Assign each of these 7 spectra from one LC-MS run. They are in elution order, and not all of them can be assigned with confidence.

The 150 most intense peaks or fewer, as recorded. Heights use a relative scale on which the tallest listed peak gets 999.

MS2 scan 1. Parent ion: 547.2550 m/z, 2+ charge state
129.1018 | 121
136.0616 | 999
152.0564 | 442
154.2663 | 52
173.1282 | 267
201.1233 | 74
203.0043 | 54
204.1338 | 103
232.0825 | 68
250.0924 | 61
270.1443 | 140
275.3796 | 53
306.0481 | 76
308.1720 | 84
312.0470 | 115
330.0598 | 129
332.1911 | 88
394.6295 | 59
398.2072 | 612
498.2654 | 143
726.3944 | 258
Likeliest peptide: SLS(ph)SGHLQGK [highly likely, 85%]
Peak identities: 398.2072 y8-H3PO4(2+) | 173.1282 a2 | 726.3944 y7 | 498.2654 precursor-H3PO4(2+) | 270.1443 b3-H3PO4 | 129.1018 y1-H2O | 204.1338 y2 | 332.1911 y3 | 308.1720 internal-GHL | 201.1233 b2

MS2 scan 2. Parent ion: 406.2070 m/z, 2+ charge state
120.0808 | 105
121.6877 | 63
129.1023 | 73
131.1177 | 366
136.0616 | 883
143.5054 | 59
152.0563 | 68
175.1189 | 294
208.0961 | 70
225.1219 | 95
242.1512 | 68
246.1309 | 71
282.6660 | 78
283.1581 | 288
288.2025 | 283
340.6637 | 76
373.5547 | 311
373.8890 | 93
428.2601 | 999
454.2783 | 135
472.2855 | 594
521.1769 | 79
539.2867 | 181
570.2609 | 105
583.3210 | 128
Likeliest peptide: ALGT(ph)TLR [about even, 40%]; alternatively ALGT(ph)TIR [about even, 40%]; alternatively ALGTT(ph)LR [less likely, 15%]
Peak identities (top candidate): 472.2855 y4-H3PO4 | 175.1189 y1 | 288.2025 y2 | 570.2609 y4 | 242.1512 b3

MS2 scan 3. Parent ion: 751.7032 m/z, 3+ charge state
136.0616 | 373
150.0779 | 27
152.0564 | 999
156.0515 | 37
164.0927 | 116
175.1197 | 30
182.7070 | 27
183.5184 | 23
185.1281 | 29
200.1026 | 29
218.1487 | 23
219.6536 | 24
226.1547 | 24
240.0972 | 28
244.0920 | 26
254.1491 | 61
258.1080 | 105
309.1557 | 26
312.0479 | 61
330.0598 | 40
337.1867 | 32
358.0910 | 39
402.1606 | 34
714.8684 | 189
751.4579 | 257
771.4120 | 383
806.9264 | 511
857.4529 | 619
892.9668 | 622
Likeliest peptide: TS(ph)SIATALNTSGAGGSRPAQAVR [about even, 45%]; alternatively TSS(ph)IATALNTSGAGGSRPAQAVR [less likely, 30%]; alternatively T(ph)SSIATALNTSGAGGSRPAQAVR [less likely, 15%]
The doubt is over which residue is modified.
Peak identities (top candidate): 892.9668 y19(2+) | 857.4529 y18(2+) | 806.9264 y17(2+) | 771.4120 y16(2+) | 714.8684 y15(2+) | 258.1080 b3-H3PO4 | 175.1197 y1 | 200.1026 internal-AQ | 185.1281 internal-IA

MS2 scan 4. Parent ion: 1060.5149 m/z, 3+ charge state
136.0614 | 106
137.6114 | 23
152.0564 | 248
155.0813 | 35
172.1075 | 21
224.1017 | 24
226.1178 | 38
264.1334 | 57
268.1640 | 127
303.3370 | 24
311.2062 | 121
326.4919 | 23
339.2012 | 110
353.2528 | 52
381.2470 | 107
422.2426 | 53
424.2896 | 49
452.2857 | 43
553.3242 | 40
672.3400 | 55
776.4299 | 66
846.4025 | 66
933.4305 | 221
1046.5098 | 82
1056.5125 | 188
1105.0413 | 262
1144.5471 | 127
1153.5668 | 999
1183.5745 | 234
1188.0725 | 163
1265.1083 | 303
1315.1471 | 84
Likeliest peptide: APGLITPGS(ph)PPPAQQNQYVHISSSPQNTGR [highly likely, 90%]
Peak identities: 1153.5668 y21(2+) | 1265.1083 y24-H3PO4(2+) | 1105.0413 y20(2+) | 1183.5745 y11 | 933.4305 y9 | 1056.5125 y19(2+) | 1188.0725 y22-H3PO4(2+) | 268.1640 internal-PGL | 1144.5471 y21-H2O(2+) | 311.2062 a4 | 339.2012 b4 | 381.2470 internal-PGLI | 1046.5098 y10 | 776.4299 b9-H3PO4 | 846.4025 y8 | 672.3400 y6 | 424.2896 a5 | 452.2857 b5 | 553.3242 b6 | 226.1178 b3 | 155.0813 internal-PG

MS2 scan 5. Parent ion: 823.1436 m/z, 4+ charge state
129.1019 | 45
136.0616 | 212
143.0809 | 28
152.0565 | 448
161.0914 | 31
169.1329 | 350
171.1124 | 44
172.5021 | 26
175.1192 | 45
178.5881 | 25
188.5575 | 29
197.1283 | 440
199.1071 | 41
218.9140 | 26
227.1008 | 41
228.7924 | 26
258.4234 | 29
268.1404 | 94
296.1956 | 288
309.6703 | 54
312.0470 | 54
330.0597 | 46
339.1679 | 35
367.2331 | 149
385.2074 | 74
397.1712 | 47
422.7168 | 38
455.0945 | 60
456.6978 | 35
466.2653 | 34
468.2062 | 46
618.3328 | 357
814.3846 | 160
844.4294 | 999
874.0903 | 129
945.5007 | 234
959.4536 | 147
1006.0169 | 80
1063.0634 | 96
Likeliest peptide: TS(ph)PVVAPTSEPSS(ph)PLHTQLLKDPEPAFQR [less likely, 15%]; alternatively TSPVVAPTS(ph)EPSS(ph)PLHTQLLKDPEPAFQR [less likely, 10%]; alternatively TSPVVAPTSEPS(ph)S(ph)PLHTQLLKDPEPAFQR [less likely, 5%]; alternatively TSPVVAPT(ph)SEPSS(ph)PLHTQLLKDPEPAFQR [less likely, 5%]
The doubt is over which residue is modified.
Peak identities (top candidate): 844.4294 y7 | 618.3328 y5 | 296.1956 internal-PVV | 367.2331 internal-PVVA | 959.4536 y8 | 309.6703 y5(2+) | 175.1192 y1 | 422.7168 y7(2+) | 466.2653 b5-H3PO4

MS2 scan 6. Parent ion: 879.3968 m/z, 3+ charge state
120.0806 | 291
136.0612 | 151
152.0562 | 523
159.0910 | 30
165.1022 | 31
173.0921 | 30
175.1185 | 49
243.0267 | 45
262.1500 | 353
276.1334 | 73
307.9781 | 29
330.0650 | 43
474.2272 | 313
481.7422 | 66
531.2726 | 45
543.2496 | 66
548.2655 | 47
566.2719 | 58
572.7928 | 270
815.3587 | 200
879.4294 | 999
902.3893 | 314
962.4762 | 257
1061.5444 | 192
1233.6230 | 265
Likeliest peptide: SPLMHPDALVTAFQQSGSQS(ph)PDSR [highly likely, 85%]
Peak identities: 262.1500 y2 | 902.3893 y9-H3PO4 | 474.2272 y4 | 120.0806 Imm-F | 572.7928 b11-H2O(2+) | 1233.6230 b12 | 962.4762 b9 | 815.3587 y8-H3PO4 | 1061.5444 b10 | 276.1334 internal-FQ | 543.2496 y5-H3PO4 | 481.7422 b9(2+) | 566.2719 b5 | 175.1185 y1 | 548.2655 b5-H2O | 531.2726 b10(2+) | 173.0921 internal-TA

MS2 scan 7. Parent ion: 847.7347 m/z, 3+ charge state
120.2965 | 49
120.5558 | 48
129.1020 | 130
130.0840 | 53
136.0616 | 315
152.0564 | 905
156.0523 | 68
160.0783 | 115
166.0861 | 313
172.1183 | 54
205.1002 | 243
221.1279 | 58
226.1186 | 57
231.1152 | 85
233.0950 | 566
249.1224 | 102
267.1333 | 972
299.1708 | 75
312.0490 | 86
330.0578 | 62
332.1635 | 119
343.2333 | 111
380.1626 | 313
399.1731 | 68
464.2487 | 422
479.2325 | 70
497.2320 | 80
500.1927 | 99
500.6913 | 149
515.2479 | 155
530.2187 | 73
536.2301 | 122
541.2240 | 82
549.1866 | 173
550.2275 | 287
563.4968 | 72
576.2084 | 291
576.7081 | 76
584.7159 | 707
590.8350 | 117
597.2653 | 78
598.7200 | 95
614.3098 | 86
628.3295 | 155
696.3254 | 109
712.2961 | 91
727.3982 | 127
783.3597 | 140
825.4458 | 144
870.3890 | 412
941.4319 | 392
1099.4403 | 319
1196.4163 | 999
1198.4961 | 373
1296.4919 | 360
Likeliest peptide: TDQGILVTNQDAC(cam)ALASSVSS(ph)PVK [more likely than not, 65%]; alternatively TDQGILVTNQDAC(cam)ALASSVS(ph)SPVK [less likely, 20%]
The doubt is over which residue is modified.
Peak identities (top candidate): 870.3890 y8 | 941.4319 y9 | 515.2479 b5 | 628.3295 b6 | 783.3597 y7 | 129.1020 y1-H2O | 727.3982 b7 | 343.2333 y3 | 696.3254 y6 | 497.2320 b5-H2O | 597.2653 y5 | 172.1183 y3(2+) | 130.0840 y1-NH3

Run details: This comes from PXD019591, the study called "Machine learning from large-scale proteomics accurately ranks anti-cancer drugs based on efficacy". Source organism: Homo sapiens. Recorded for this sample: material: cancer cell line. Protein digestion was performed with trypsin. Mass spectrometer used: Q Exactive Plus.